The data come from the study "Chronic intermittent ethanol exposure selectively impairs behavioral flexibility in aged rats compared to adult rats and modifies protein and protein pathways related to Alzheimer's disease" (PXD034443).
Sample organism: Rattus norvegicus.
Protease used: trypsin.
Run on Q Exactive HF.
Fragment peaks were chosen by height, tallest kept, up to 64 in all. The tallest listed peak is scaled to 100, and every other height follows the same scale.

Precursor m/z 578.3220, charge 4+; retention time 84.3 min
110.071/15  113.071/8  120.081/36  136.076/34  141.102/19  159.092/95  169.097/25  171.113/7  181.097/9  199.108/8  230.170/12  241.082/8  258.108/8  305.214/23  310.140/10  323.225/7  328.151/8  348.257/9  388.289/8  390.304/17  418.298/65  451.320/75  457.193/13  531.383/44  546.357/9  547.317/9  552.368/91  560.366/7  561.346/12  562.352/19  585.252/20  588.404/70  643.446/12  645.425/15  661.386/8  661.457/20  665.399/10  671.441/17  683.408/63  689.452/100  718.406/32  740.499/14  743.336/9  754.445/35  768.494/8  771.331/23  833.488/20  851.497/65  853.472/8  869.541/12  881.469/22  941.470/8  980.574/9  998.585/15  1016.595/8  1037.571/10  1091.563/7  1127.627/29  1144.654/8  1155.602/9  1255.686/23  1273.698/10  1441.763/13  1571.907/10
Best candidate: (tmtpro)-LLGTPTEEQWPAMTK(tmtpro), confident, 99%
Chemical formula: C92[13C]14H170N20[15N]4O30S
Precursor mass error: +0.1 ppm
Bonds covered: 11 of 14
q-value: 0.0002
Organism: Rattus norvegicus
Peak annotations: 689.452 = b4, 159.092 = imm W, 552.368 = y2, 451.320 = y1, 588.404 = b3, 418.298 = b1, 851.497 = y5, 683.408 = y3, 531.383 = b2, 754.445 = y4, 1127.627 = b8-H2O, 169.097 = int PA, 1255.686 = b9-H2O, 771.331 = int PTEEQW, 305.214 = whole tag, 833.488 = y5-H2O, 585.252 = int PTEEQ, 661.457 = a4, 141.102 = int PA-CO, 671.441 = b4-H2O, 390.304 = a1, 998.585 = b7-H2O, 1441.763 = b10-H2O, 457.193 = int PTEE, 869.541 = b6-H2O, 1037.571 = y6, 310.140 = int PTE-H2O, 1273.698 = b9, 665.399 = y3-H2O, 181.097 = int TP-H2O, 258.108 = int EQ, 1016.595 = b7, 328.151 = int PTE, 199.108 = int TP, 768.494 = b5-H2O, 171.113 = int LG